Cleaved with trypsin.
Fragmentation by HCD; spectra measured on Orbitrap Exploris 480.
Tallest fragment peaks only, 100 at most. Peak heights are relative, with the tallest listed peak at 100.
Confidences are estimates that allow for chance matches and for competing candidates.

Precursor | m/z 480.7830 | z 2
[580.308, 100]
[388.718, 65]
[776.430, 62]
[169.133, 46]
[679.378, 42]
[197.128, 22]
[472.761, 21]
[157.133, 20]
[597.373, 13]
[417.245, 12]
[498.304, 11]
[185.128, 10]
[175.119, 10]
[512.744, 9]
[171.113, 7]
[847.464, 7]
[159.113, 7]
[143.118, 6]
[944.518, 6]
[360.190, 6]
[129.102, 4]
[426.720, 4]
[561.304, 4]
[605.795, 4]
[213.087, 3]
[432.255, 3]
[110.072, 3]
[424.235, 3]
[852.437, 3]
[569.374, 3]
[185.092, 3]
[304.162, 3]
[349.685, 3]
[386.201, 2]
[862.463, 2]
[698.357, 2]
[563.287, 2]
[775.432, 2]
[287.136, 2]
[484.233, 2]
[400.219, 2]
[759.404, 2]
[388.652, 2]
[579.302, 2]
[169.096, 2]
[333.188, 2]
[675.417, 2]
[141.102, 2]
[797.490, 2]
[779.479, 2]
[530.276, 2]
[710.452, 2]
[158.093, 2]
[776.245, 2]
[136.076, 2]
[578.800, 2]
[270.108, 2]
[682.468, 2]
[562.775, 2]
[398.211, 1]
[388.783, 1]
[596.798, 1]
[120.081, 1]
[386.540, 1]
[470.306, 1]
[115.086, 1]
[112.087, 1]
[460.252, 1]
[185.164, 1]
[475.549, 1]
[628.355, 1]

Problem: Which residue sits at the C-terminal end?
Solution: That is arginine (R).

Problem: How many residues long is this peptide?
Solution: 8 residues long.

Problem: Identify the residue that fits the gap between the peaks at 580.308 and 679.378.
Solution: The residue matching the gap of 99.070 is valine (V), residue mass 99.068.

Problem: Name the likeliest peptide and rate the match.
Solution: LAPVYLER
P(correct): 0.90

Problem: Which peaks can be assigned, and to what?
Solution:
y(4): 580.308
y(6)(2+): 388.718
y(6): 776.430
PV-CO internal: 169.133
y(5): 679.378
PV internal: 197.128
a(2): 157.133
y(3): 417.245
b(2): 185.128
y(1): 175.119
y(7): 847.464
PVY internal: 360.190
y(7)(2+): 424.235
y(2): 304.162
y(4)-NH3: 563.287
y(2)-NH3: 287.136
y(3)-NH3: 400.219
y(6)-NH3: 759.404
AP internal: 169.096
AP-CO internal: 141.102
y(1)-NH3: 158.093
imm(Y): 136.076
imm(R-NH3): 112.087
Likely co-fragmented peptide: VRLEVISVGDGPHEVSAR, charge 4, m/z 480.76; its peaks: y(3) 333.188, y(4) 432.255, b(4) 498.304, b(5) 597.373, y(6) 698.357, b(6) 710.452, b(7) 797.490, y(8) 852.437